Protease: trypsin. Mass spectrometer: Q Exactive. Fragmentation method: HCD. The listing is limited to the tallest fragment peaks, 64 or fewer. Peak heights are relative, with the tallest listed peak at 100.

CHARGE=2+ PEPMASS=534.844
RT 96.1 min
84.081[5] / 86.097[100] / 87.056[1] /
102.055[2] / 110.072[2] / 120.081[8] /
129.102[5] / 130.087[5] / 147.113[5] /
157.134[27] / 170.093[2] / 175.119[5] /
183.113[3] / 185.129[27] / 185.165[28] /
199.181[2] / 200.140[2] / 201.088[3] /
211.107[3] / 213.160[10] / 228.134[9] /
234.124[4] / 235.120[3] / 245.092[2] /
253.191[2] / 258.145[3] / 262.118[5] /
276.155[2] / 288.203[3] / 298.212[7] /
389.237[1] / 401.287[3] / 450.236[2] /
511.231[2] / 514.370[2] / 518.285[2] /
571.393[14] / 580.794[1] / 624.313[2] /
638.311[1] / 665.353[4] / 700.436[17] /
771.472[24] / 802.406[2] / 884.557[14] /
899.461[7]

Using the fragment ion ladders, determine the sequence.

With m/z 534.844 and charge 2+, the precursor has a neutral mass of 1067.673 Da.

y ions: C-terminus first, starting mass water plus a proton (19.018):
y1 175.119: +156.101 = R
y2 288.203: +113.084 = L/I
y3 401.287: +113.084 = L/I
y4 514.370: +113.083 = L/I
y5 571.393: +57.023 = G
y6 700.436: +129.043 = E
y7 771.472: +71.036 = A
y8 884.557: +113.085 = L/I
From the final y ion to the full peptide (MH+): 184.12 = possibly A + L/I

b-ion ladder, read starting at the N-terminus, from a single proton (1.007):
b2 185.129: +184.122 = possibly A + L/I
b3 298.212: +113.083 = L/I

The steps fix <gap 184.122>LAEGLLLR, where a mass stands for residues that they leave open. Any L could be I.

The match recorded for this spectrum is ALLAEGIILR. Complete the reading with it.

AL accounts for the 184.122 gap (calc. 184.121).
Total: 1067.670 Da calculated, 1067.673 Da from the precursor.

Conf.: 0.99
Peak assignments:
- y1, 175.119
- y2, 288.203
- y3, 401.287
- y4, 514.370
- y5, 571.393
- y6, 700.436
- y7, 771.472
- y8, 884.557
- b2, 185.129
- b3, 298.212
- a2, 157.134
- internal-AE, 201.088
- imm L/I, 86.097
- imm E, 102.055
Likely co-fragmented peptide: IVLNFNPHFEIEK, charge 3, m/z 533.96; its peaks: y1 147.113, b2 213.160, y2 276.155, y3 389.237, y4 518.285, y5 665.353, y6 802.406, y7 899.461